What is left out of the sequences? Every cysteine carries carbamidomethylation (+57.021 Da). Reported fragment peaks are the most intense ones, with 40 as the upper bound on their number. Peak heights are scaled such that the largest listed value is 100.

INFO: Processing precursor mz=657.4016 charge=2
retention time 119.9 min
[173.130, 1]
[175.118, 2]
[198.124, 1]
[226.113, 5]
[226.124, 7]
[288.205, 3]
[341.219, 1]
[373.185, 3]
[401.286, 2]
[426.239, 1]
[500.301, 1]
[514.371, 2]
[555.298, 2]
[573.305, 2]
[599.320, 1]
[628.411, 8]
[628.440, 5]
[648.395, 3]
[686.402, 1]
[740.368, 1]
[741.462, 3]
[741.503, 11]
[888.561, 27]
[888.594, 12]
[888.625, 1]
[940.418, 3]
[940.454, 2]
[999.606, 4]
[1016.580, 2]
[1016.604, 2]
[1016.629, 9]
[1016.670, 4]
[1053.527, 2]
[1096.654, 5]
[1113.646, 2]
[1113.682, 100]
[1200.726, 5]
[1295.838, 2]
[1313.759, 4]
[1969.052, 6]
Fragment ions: 175.12 = y1+ | 288.21 = y2+ | 401.29 = y3+ | 514.37 = y4+ | 628.41 = y5+ | 741.50 = y6+ | 888.56 = y7+ | 1016.63 = y8+ | 1113.68 = y9+ | 1200.73 = y10+ | 426.24 = b4+ | 573.31 = b5+ | 999.61 = y8-NH3+ | 500.30 = y8-NH3++ | 1096.65 = y9-NH3+ | 555.30 = b5-H2O+ | 173.13 = a2+ | 648.40 = p-H2O++ | 341.22 = INL internal | 373.19 = PQF internal
Sequence: LSPQFINLLIR
Confidence: firm, 99%
Lower-ranked matches: -
Modified residues: none
Bonds covered: 10 of 10
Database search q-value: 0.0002
Protein's organism: Fasciola hepatica
Measured neutral mass: 1312.789 Da
Order not shown by the fragments: none

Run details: The analysed material came from Fasciola hepatica. The sample: material: extracellular vesicles from excretory-secretory products; time: adult stage, 5 h culture; extract: gravity flow dialysis isolation. Proteolytic enzyme: trypsin.